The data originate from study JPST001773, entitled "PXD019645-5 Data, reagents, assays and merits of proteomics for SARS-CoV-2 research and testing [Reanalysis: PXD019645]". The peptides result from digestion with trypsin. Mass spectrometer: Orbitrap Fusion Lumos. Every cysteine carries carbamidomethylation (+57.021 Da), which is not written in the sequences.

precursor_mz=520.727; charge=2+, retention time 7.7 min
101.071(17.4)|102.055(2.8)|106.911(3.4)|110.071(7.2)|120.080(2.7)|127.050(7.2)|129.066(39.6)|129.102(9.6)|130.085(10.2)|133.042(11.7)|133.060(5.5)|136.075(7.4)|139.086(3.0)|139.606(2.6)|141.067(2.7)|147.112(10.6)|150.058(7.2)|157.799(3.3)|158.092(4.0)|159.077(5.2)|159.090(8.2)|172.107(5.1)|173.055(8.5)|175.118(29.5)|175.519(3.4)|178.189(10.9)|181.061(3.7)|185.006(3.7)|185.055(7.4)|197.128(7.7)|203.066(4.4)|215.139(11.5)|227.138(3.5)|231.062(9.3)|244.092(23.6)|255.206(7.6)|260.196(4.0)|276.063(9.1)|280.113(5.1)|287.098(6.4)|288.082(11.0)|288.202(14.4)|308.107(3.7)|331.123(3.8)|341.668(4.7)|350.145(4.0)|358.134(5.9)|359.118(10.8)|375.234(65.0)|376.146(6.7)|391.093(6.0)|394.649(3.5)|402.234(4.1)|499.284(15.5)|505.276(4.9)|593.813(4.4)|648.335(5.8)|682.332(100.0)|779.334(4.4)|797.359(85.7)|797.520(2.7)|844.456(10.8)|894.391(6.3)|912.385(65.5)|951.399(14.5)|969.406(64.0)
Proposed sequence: AGDDCFSLR - 0.99
Modifications: only the fixed ones
Calculated monoisotopic mass: 1039.4393 Da
Bonds covered: 7 of 8
Measured neutral mass: 1039.439 Da
Residues whose order the peaks leave open: C5-F6
Marked peaks: 682.332: y5; 797.359: y6; 912.385: y7; 375.234: y3; 969.406: y8; 129.066: b2; 175.118: y1; 244.092: b3; 101.071: a2; 951.399: y8-H2O; 288.202: y2; 133.042: imm. C(cam); 288.082: int(GDD); 359.118: b4; 231.062: int(DD); 276.063: int(DC); 173.055: int(GD); 391.093: int(DDC); 280.113: int(CF-CO); 505.276: y4-NH3; 341.668: y5++; 203.066: int(DD-CO); 158.092: y1-NH3; 331.123: a4; 308.107: int(CF); 120.080: imm. F